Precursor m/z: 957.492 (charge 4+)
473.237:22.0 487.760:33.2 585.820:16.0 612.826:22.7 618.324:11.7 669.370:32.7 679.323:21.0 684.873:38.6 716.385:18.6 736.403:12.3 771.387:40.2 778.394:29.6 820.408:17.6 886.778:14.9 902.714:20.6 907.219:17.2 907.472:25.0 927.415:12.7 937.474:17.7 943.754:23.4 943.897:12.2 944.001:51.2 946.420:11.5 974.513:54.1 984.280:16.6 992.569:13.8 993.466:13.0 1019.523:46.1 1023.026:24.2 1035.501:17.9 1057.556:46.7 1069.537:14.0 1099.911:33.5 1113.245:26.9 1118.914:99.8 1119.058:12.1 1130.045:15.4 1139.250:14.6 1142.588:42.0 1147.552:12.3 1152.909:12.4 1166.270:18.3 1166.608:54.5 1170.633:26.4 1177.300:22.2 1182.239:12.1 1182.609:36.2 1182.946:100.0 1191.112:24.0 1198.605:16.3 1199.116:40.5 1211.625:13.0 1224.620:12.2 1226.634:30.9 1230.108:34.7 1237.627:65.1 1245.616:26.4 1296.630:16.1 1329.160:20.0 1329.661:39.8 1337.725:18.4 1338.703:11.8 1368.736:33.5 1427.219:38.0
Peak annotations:
y(6) 679.323
y(7) +V 778.394
y(9) +PV 974.513
y(9) 2+ 487.760
y(11) +PV 1170.633
y(11) 2+ 585.820
y(13) +PT 1368.736
y(13) 2+ 684.873
y(24) 2+ 1245.616
b(8) 771.387
b(14) 1337.725
ID: AMQAAGQIPATALLPTMTPDGLAVTPTPVPVVGSQMTR, carrying a potassium ion in place of a proton (+37.956 Da) at an undetermined site
Posterior probability: 40%

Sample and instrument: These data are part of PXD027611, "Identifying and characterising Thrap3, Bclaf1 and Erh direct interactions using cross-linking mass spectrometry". The sample was taken from Mus musculus. The protein sample was treated with trypsin for digestion. Mass spectrometer: Orbitrap Fusion Lumos. Fragmentation method: CID.